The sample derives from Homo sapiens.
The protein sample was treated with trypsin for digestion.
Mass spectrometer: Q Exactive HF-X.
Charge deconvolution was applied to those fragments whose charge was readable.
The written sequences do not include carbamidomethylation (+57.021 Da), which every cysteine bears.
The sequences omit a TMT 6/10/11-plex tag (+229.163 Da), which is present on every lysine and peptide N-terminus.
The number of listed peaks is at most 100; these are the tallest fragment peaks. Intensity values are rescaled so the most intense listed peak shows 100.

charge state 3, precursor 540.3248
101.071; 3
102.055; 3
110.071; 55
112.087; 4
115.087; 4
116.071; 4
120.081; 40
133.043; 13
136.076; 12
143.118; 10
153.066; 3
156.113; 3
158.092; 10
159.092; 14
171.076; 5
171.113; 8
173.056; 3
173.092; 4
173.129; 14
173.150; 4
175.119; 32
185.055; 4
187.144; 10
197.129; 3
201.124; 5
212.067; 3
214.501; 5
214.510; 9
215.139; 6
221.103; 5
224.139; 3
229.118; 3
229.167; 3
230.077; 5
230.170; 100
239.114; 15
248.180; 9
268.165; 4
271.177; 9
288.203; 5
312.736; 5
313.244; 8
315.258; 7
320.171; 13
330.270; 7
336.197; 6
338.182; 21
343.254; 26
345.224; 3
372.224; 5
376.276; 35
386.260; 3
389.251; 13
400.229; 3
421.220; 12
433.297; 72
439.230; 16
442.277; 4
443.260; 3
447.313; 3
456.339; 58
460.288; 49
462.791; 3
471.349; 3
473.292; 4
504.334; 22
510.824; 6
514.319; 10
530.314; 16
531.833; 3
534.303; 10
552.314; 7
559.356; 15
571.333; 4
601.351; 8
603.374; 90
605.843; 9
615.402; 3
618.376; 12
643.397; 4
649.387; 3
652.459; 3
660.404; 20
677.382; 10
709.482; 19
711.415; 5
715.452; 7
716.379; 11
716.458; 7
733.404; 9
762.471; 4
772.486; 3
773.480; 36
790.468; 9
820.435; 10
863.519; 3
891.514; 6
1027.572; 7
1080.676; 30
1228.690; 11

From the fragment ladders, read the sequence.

Precursor record: m/z 540.3248 | charge 3+ | neutral mass 1617.953 Da.

y ions: C-terminus first, starting mass water plus a proton (19.018):
y1 376.276: +357.258 = K(+229.16)
y2 433.297: +57.021 = G
y3 504.334: +71.037 = A
y4 618.376: +114.042 = N
y5 733.404: +115.028 = D
From the final y ion to the whole peptide (MH+): 885.56 = a stretch of undetermined residues

b ions, from the N-terminus, starting at a proton (1.007):
b1 343.254: +342.247 = L/I with the terminal +229.16
b2 456.339: +113.085 = L/I
b3 603.374: +147.035 = M(+15.99)
b4 716.458: +113.084 = L/I
b5 773.480: +57.022 = G

b 773.480 plus y 733.404 differs from the neutral mass plus two protons by 113.08 = L/I

Record: peptide LLM[+15.9949]LGLDNAGK, matched; mass 1617.953 Da, calculated. Caveat: nothing in these steps tells L from I.

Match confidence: 0.99
What each peak is: 230.170 [whole tag]; 315.258 [a1]; 343.254 [b1]; 376.276 [y1]; 433.297 [y2]; 456.339 [b2]; 504.334 [y3]; 601.351 [y4-NH3]; 603.374 [b3]; 618.376 [y4]; 652.459 [b4-CH4SO]; 709.482 [b5-CH4SO]; 716.379 [y5-NH3]; 716.458 [b4]; 733.404 [y5]; 773.480 [b5]